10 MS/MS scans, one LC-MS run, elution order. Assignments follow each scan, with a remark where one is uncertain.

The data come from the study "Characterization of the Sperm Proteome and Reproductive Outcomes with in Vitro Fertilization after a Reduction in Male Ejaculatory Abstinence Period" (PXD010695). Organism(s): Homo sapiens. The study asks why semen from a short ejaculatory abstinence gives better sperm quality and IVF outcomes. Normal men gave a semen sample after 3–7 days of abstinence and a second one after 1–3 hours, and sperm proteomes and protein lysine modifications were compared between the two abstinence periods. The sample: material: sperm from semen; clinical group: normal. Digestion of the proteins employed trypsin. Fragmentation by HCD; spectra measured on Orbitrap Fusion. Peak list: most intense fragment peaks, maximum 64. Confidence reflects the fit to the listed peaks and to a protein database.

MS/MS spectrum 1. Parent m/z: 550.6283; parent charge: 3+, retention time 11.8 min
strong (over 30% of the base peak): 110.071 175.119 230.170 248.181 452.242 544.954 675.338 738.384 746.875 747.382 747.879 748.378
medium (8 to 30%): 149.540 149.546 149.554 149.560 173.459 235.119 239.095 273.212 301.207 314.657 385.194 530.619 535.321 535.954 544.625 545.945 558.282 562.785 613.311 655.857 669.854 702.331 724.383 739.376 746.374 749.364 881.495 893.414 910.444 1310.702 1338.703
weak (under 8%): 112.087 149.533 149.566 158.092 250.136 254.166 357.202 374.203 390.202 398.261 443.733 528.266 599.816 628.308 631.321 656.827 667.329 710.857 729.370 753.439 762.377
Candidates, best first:
- (+229.16)-APHPDQVQTLHR, carrying a sodium ion in place of a proton (+21.982 Da) at an undetermined site (confidence 0.90)
Protein: Leucine-rich repeat-containing protein 37B (LRRC37B, Q96QE4)
Ions assigned: {"y(1)+": 175.119, "prec-NH3+++": 544.954, "b(11)++": 738.384, "Imm-H": 110.071, "y(11)++": 675.338, "cleaved tag": 230.170, "b(3)+": 535.321, "b(5)++": 385.194, "b(1)+": 301.207, "b(10)++": 669.854, "y(7)+": 881.495, "b(9)++": 613.311, "prec-H2O+++": 544.625, "b(10)+": 1338.703, "y(9)++": 558.282, "b(8)++": 562.785, "a(1)+": 273.212, "a(10)+": 1310.702, "b(2)+": 398.261, "Imm-R-NH3": 112.087, "y(6)+": 753.439, "y(1)-NH3+": 158.092, "b(11)-H2O++": 729.370}

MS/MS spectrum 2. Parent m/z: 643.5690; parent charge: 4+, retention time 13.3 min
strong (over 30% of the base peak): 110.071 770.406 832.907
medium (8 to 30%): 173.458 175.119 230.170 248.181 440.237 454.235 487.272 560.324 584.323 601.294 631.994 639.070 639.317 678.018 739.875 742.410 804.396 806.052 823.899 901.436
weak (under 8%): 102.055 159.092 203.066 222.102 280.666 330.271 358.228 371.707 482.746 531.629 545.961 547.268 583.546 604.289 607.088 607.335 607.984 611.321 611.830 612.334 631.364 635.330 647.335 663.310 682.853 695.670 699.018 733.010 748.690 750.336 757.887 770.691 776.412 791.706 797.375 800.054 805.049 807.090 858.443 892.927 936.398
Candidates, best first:
- (+229.16)-QEPWHGENAK(+229.16)GESGQSTN(+0.98)R (confidence 0.80)
- (+229.16)-QEPWHGENAK(+229.16)GESGQ(+0.98)STNR (confidence 0.20)
Protein: Semenogelin-1 (SEMG1, P04279)
Ions assigned under the best match: {"y(14)++": 832.907, "b(4)+": 770.406, "Imm-H": 110.071, "b(2)+": 487.272, "y(15)+++": 601.294, "cleaved tag": 230.170, "y(15)++": 901.436, "y(13)++": 804.396, "prec-NH3++++": 639.317, "y(12)++": 739.875, "a(4)+": 742.410, "b(5)++": 454.235, "prec-H2O++++": 639.070, "b(3)+": 584.323, "y(1)+": 175.119, "y(14)-H2O++": 823.899, "y(7)+": 750.336, "y(17)+++": 695.670, "y(11)++": 682.853, "y(9)+": 936.398, "b(6)++": 482.746, "K(+229.16)GES internal": 631.364, "y(10)++": 647.335, "b(12)+++": 607.984, "Imm-W": 159.092, "b(1)+": 358.228, "b(8)++": 604.289, "b(7)++": 547.268, "y(15)-NH3++": 892.927, "y(6)+": 663.310, "b(10)+++": 545.961, "Imm-E": 102.055}

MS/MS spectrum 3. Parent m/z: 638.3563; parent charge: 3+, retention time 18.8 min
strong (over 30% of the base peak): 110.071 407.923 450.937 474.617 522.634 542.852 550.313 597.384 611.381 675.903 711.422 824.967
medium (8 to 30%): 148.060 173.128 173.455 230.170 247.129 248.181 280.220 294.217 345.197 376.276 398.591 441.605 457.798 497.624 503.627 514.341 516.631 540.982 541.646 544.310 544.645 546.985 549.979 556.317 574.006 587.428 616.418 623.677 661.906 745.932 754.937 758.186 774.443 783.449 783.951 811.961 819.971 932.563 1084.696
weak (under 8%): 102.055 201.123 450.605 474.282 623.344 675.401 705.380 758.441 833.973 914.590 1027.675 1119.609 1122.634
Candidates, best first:
- (+229.16)-K(+229.16)PMVLGHEASGTVE (confidence 0.99)
Mods: a TMT 6/10/11-plex tag on the N-terminus and a TMT 6/10/11-plex tag on K1
Bond coverage: 11 of 13
Protein: Sorbitol dehydrogenase (SORD, Q00796)
Ions assigned: {"b(8)++": 675.903, "b(6)++": 542.852, "b(7)++": 611.381, "b(9)++": 711.422, "b(12)-H2O++": 824.967, "Imm-H": 110.071, "cleaved tag": 230.170, "y(2)+": 247.129, "y(1)+": 148.060, "b(6)+": 1084.696, "b(1)++": 294.217, "b(5)++": 514.341, "b(1)+": 587.428, "b(11)++ isotope": 783.951, "b(11)++": 783.449, "b(11)-H2O++": 774.443, "b(4)++": 457.798, "b(10)-H2O++": 745.932, "b(10)++": 754.937, "Imm-E": 102.055, "b(12)++": 833.973, "b(4)+": 914.590, "b(5)+": 1027.675}

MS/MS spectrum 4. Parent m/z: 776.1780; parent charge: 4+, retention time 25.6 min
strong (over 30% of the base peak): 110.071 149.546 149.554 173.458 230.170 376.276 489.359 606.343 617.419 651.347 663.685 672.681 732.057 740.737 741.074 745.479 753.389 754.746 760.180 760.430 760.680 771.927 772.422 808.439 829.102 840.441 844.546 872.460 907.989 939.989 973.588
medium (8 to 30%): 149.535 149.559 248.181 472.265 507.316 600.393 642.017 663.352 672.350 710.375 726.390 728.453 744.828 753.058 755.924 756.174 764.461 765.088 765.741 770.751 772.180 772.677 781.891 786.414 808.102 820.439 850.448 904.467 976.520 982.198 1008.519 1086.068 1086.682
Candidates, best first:
- (+229.16)-ASFAPM(+15.99)EDK(+229.16)LN(+0.98)QAHLEVQQLK(+229.16) (confidence 0.95)
Mods: a TMT 6/10/11-plex tag on the N-terminus, oxidation on M6, a TMT 6/10/11-plex tag on K9, deamidation on N11 and a TMT 6/10/11-plex tag on K21
Bond coverage: 12 of 20
Protein: Outer dense fiber protein 2 (ODF2, Q5BJF6)
Ions assigned: {"y(1)+": 376.276, "b(16)+++": 753.389, "y(11)-H2O++": 760.430, "prec-CH4SO++++": 760.180, "y(2)+": 489.359, "b(13)++": 939.989, "y(4)+": 745.479, "y(6)+": 973.588, "y(3)+": 617.419, "y(5)+": 844.546, "Imm-H": 110.071, "cleaved tag": 230.170, "b(14)+++": 672.681, "prec-NH3++++": 771.927, "b(4)+": 606.343, "b(18)+++": 829.102, "b(11)++": 840.441, "y(7)+": 1086.682, "a(3)+": 507.316, "y(4)-NH3+": 728.453, "b(17)+++": 786.414, "b(15)+++": 710.375, "b(14)++": 1008.519, "prec-NH3++++ isotope": 772.180, "y(3)-NH3+": 600.393, "b(12)++": 904.467, "b(9)++": 726.390}

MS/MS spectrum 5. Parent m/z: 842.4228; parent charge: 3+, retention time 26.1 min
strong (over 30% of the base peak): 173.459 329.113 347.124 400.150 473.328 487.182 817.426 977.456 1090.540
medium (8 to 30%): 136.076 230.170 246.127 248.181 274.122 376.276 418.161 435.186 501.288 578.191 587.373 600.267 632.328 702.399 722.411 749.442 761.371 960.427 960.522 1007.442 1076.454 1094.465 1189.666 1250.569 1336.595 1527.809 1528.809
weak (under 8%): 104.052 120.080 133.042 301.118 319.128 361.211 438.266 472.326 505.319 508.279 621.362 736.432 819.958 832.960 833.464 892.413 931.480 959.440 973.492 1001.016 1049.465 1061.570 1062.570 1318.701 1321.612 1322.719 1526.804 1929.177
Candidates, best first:
- (+229.16)-DGVMEMN(+0.98)SIEPAK(+229.16)ETTTNV (confidence 0.99)
Mods: a TMT 6/10/11-plex tag on the N-terminus, deamidation on N7 and a TMT 6/10/11-plex tag on K13
Bond coverage: 9 of 18
Protein: Solute carrier family 2, facilitated glucose transporter member 3 (SLC2A3, P11169)
Ions assigned: {"y(13)++": 817.426, "cleaved tag": 230.170, "b(5)+": 761.371, "y(9)+": 1189.666, "b(8)-H2O+": 1076.454, "b(7)+": 1007.442, "b(8)+": 1094.465, "b(4)+": 632.328, "b(3)+": 501.288, "b(10)+": 1336.595, "Imm-M": 104.052, "y(10)+": 1318.701, "b(13)++": 931.480, "b(6)+": 892.413}

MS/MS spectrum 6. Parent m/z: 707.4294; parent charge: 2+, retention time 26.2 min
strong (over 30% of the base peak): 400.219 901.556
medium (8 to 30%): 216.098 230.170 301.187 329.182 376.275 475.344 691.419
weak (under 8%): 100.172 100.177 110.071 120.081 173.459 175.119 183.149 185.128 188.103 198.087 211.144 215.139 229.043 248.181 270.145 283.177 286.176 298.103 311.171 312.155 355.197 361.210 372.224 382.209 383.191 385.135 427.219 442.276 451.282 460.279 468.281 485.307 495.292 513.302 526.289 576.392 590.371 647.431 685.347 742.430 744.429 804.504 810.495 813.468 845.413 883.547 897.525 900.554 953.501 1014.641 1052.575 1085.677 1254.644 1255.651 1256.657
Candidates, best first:
- NTLAIPLTDVK(+229.16) (confidence 0.99)
Mods: a TMT 6/10/11-plex tag on K11
Bond coverage: 9 of 10
Protein: Protein-glutamine gamma-glutamyltransferase 4 (TGM4, P49221)
Ions assigned: {"y(6)+": 901.556, "b(4)+": 400.219, "b(3)+": 329.182, "y(2)+": 475.344, "b(2)+": 216.098, "y(1)+": 376.275, "y(4)+": 691.419, "cleaved tag": 230.170, "a(3)+": 301.187, "y(7)+": 1014.641, "b(3)-H2O+": 311.171, "y(3)+": 590.371, "b(4)-H2O+": 382.209, "y(8)+": 1085.677, "y(6)++": 451.282, "b(2)-H2O+": 198.087, "y(5)+": 804.504, "y(6)-H2O+": 883.547, "b(4)-NH3+": 383.191, "a(2)+": 188.103, "IP-CO internal": 183.149, "TLA internal": 286.176, "b(5)-H2O+": 495.292, "IP internal": 211.144, "LA internal": 185.128, "PLTD internal": 427.219, "TL internal": 215.139, "b(5)+": 513.302, "y(6)-H2O++": 442.276, "a(5)+": 485.307, "b(3)-NH3+": 312.155, "a(4)+": 372.224, "PLTDV internal": 526.289}

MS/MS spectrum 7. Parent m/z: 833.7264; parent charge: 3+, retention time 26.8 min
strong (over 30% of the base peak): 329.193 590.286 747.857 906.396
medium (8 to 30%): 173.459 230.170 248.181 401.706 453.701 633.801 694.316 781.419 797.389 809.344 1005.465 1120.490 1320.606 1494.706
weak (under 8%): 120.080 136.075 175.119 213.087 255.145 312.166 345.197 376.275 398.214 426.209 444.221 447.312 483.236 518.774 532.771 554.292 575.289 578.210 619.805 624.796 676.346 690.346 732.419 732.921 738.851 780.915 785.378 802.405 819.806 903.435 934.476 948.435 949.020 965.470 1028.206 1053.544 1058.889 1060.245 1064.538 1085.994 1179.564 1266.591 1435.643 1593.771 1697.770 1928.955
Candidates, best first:
- (+229.16)-DRWDYVDSIDVPDSYN(+0.98)GPR (confidence 0.99)
Mods: a TMT 6/10/11-plex tag on the N-terminus and deamidation on N16
Bond coverage: 14 of 18
Protein: Serine/threonine-protein phosphatase with EF-hands 1 (PPEF1, O14829)
Ions assigned: {"b(10)++": 747.857, "y(3)+": 329.193, "y(8)+": 906.396, "b(7)++": 590.286, "b(4)++": 401.706, "b(8)++": 633.801, "b(10)+": 1494.706, "y(6)+": 694.316, "y(9)+": 1005.465, "b(11)++": 797.389, "y(10)+": 1120.490, "cleaved tag": 230.170, "y(7)+": 809.344, "y(12)+": 1320.606, "y(8)++": 453.701, "y(4)+": 444.221, "b(4)+": 802.405, "b(9)++": 690.346, "b(7)+": 1179.564, "y(1)+": 175.119, "b(5)++": 483.236, "PDSYN(+0.98) internal": 578.210, "b(8)+": 1266.591, "b(5)-NH3+": 948.435, "b(13)++": 903.435, "b(4)-NH3+": 785.378, "b(11)+": 1593.771, "b(16)++": 1085.994, "b(8)-H2O++": 624.796, "PD internal": 213.087, "y(13)+": 1435.643, "y(4)-H2O+": 426.209, "b(5)+": 965.470, "y(2)-NH3+": 255.145, "y(3)-NH3+": 312.166, "b(10)-H2O++": 738.851, "b(6)++": 532.771, "b(6)+": 1064.538, "Imm-Y": 136.075, "y(15)+": 1697.770, "b(1)+": 345.197}

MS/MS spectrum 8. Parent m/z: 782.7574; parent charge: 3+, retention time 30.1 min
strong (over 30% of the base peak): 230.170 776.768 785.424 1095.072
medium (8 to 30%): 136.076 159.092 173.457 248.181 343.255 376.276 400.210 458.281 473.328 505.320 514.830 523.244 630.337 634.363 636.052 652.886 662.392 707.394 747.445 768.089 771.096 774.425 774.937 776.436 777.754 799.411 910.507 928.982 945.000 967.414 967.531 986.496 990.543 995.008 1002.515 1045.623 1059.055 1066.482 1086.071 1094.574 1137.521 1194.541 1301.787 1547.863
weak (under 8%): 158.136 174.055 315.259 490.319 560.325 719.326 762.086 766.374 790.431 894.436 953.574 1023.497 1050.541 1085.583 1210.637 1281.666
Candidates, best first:
- (+229.16)-IDK(+229.16)LMIEMDGTENK(+229.16) and a sodium ion in place of a proton (+21.982 Da), position not fixed by the fragments (confidence 0.90)
Protein: Alpha-enolase (ENO1, P06733)
Ions assigned: {"cleaved tag": 230.170, "y(1)+": 376.276, "y(5)++": 400.210, "y(12)+++": 630.337, "y(12)++": 945.000, "b(2)+": 458.281, "y(7)++": 523.244, "y(5)+": 799.411, "b(9)+": 1547.863, "b(1)+": 343.255, "b(9)++": 774.425, "y(13)++": 1002.515, "b(12)++": 928.982, "b(7)+": 1301.787, "y(2)+": 490.319, "y(11)++": 766.374, "a(1)+": 315.259}

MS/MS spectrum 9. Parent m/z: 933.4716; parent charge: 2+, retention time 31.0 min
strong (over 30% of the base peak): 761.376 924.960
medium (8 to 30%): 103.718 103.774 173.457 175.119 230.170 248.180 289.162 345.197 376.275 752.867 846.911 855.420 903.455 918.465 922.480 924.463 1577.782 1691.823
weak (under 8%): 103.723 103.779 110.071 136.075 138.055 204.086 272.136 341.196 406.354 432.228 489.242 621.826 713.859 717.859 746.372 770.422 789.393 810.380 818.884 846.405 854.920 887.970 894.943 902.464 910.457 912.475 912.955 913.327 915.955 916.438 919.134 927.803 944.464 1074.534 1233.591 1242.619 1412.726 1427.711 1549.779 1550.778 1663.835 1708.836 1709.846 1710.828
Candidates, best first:
- (+229.16)-DSPIQC(+57.02)IQAIAENR with a sodium ion in place of a proton (+21.982 Da); the site is not settled (confidence 0.40)
- other (confidence 0.60)
Ions assigned: {"y(13)++": 761.376, "prec-NH3++": 924.960, "y(2)+": 289.162, "y(1)+": 175.119, "b(12)+": 1577.782, "cleaved tag": 230.170, "prec-H2O++": 924.463, "y(13)-NH3++": 752.867, "b(13)+": 1691.823, "b(1)+": 345.197, "y(12)++": 717.859, "a(12)+ isotope": 1550.778, "b(2)+": 432.228, "y(2)-NH3+": 272.136, "a(12)+": 1549.779, "a(13)+": 1663.835, "b(5)+": 770.422}

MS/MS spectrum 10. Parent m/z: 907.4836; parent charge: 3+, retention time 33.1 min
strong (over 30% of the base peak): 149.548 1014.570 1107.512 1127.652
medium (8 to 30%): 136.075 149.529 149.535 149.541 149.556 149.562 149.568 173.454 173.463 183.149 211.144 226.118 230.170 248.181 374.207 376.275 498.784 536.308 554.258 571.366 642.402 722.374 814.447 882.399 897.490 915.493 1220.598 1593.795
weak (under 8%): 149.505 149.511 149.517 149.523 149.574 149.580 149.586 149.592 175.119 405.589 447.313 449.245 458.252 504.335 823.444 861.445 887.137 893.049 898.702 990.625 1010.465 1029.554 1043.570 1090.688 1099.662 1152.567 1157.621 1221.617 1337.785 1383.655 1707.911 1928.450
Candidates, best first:
- (+229.16)-LK(+100.02)AGDTVIPLYIPQC(+57.02)GEC(+57.02)K(+229.16) (confidence 0.90)
Mods: a TMT 6/10/11-plex tag on the N-terminus, succinylation on K2, carbamidomethylation on C15, carbamidomethylation on C18 and a TMT 6/10/11-plex tag on K19
Bond coverage: 14 of 18
Protein: Alcohol dehydrogenase class-3 (ADH5, P11766)
Ions assigned: {"y(7)+": 1107.512, "b(8)+": 1127.652, "b(7)+": 1014.570, "y(1)+": 376.275, "PLY internal": 374.207, "IP internal": 211.144, "cleaved tag": 230.170, "b(6)+": 915.493, "y(7)++": 554.258, "b(5)+": 814.447, "y(5)+": 882.399, "y(11)+": 1593.795, "y(4)+": 722.374, "b(2)+": 571.366, "IP-CO internal": 183.149, "b(6)-H2O+": 897.490, "PQ internal": 226.118, "y(8)+": 1220.598, "Imm-Y": 136.075, "b(7)-H2O++": 498.784, "y(2)+": 536.308, "b(3)+": 642.402, "b(6)-H2O++": 449.245, "b(6)++": 458.252, "y(9)+": 1383.655, "y(6)+": 1010.465, "a(8)+": 1099.662, "b(10)+": 1337.785}